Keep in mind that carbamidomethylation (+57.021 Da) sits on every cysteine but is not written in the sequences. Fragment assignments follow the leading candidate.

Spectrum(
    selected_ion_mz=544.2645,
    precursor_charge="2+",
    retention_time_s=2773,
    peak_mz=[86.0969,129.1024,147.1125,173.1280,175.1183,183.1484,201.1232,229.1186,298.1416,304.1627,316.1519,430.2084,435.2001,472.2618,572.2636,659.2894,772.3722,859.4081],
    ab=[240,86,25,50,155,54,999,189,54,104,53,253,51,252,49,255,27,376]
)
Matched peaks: 147.1125 [y1], 435.2001 [y3], 572.2636 [y4], 659.2894 [y5], 772.3722 [y6], 859.4081 [y7], 430.2084 [y7++], 229.1186 [b2], 316.1519 [b3], 129.1024 [y1-H2O], 298.1416 [b3-H2O], 201.1232 [a2], 86.0969 [immonium L/I]
Proposed peptide: DISLSHCQK - 99%
Modifications: only the fixed ones | Theoretical neutral mass: 1086.5128 Da | Mass error: +1.5 ppm | Explained intensity: 81% | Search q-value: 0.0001 | Source protein: Arginine--tRNA ligase (argS, Q88CU1) | Protein's organism: Pseudomonas putida | Measured neutral mass: 1086.514 Da | Order not shown by the fragments: D1-I2, C7-Q8

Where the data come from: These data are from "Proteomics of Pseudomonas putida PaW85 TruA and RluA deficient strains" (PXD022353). The sample under study is from Pseudomonas putida KT2440. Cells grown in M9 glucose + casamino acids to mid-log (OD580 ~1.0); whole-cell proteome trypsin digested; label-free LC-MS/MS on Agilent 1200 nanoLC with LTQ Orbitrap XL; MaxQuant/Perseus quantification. Experimental condition: strain: PaW85 (KT2440 isogenic); material: whole cells; genotype: truA deletion; medium: M9 glucose + casamino acids; time: mid-log phase. Proteolysis was carried out with trypsin. MS/MS acquired on LTQ Orbitrap XL.